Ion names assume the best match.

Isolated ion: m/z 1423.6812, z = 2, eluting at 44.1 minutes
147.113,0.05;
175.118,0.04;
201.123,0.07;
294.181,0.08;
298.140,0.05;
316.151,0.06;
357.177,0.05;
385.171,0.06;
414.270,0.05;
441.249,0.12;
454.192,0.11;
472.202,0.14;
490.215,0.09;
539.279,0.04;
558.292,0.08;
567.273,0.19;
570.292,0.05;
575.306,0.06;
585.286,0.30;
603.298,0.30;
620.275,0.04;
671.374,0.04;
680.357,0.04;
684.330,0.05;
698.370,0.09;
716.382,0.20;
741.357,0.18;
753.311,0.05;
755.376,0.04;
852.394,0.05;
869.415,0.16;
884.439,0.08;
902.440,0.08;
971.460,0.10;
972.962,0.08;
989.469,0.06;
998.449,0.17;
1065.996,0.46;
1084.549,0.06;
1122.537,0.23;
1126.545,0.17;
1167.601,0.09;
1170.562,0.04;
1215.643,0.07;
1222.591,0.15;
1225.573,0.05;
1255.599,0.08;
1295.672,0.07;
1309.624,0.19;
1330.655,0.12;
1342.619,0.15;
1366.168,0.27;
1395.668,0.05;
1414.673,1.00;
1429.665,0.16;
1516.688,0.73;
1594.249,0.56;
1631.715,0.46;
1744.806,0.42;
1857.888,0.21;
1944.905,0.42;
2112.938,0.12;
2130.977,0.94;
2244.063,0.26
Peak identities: 147.113 is y1+ +K, 294.181 is y2+ +F, 441.249 is y3+ +F, 570.292 is y4+ +E, 684.330 is y5+ +N, 741.357 is y6+ +G, 869.415 is y7+ +Q, 998.449 is y8+ +E, 1126.545 is y9+ +K, 1255.599 is y10+ +E, 1342.619 is y11+ +S, 1429.665 is y12+ +S, 1516.688 is y13+ +S, 1631.715 is y14+ +D, 1744.806 is y15+ +L, 1857.888 is y16+ +L, 1944.905 is y17+ +S, 972.962 is y17++, 2130.977 is y19+ +GE, 1065.996 is y19++, 2244.063 is y20+ +I, 1122.537 is y20++, 1222.591 is y22++ +SL, 1309.624 is y24++ +SS, 1366.168 is y25++ +L, 316.151 is b3+ +DLS, 490.215 is b5+ +SS, 603.298 is b6+ +L, 716.382 is b7+ +I, 902.440 is b9+ +GE, 989.469 is b10+ +S, 1215.643 is b12+ +LL, 852.394 is y7-NH3+, 1170.562 is y21-NH3++, 298.140 is b3-H2O+, 385.171 is b4-H2O+, 472.202 is b5-H2O+, 585.286 is b6-H2O+, 698.370 is b7-H2O+, 884.439 is b9-H2O+, 971.460 is b10-H2O+, 1084.549 is b11-H2O+, 201.123 is a2+, 575.306 is a6+, 1414.673 is precursor-H2O++
Peptide call: DLSSSLIGESLLDSSSEKEQGNEFFK
Chance of being right: 0.99
Elemental formula: C122H192N30O48
Cleavages seen: 24 of 25

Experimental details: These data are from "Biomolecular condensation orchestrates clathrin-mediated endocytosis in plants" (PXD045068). The sample was taken from Arabidopsis thaliana. Experimental condition: strain: PSB-D; material: cell suspension culture. The sample was digested using trypsin. Instrument | Q Exactive.